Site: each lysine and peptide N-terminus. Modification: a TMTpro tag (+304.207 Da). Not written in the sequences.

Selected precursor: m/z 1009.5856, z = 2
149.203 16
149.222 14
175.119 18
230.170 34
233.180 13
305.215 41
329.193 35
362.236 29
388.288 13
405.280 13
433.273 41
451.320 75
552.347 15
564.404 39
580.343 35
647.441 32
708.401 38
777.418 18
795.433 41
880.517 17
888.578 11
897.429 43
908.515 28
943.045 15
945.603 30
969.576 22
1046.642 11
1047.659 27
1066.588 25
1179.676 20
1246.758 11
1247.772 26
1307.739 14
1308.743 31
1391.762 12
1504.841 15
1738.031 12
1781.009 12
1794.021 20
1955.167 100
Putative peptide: GAFQSLTGLQM[Oxidation]LK
Assignment confidence: 99%
Monoisotopic mass: 2017.1527 Da
Error: +1.9 ppm
Bond coverage: 11 of 12
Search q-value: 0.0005
Protein: Carboxypeptidase N subunit 2 (Cpn2, Q9DBB9)
Taxon: Mus musculus
Observed mass: 2017.157 Da
Order not fixed by the main ion series: T7-G8
Peaks accounted for: cleaved tag at 305.22 | b1 at 362.24 | a2 at 405.28 | b2 at 433.27 | y1 at 451.32 | a3 at 552.35 | y2 at 564.40 | b3 at 580.34 | y3-CH4SO at 647.44 | b4 at 708.40 | b5-H2O at 777.42 | b5 at 795.43 | a6 at 880.52 | b6 at 908.52 | y6-CH4SO at 945.60 | b8 at 1066.59 | b9 at 1179.68 | b10 at 1307.74

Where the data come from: The sample analysed here came from Mus musculus. Sample conditions: strain: C57BL/6J; genotype: wild type; mixed in run: ages 6, 15, 24 and 30 months. Proteolytic enzyme: trypsin. Data acquired on Orbitrap Fusion Lumos.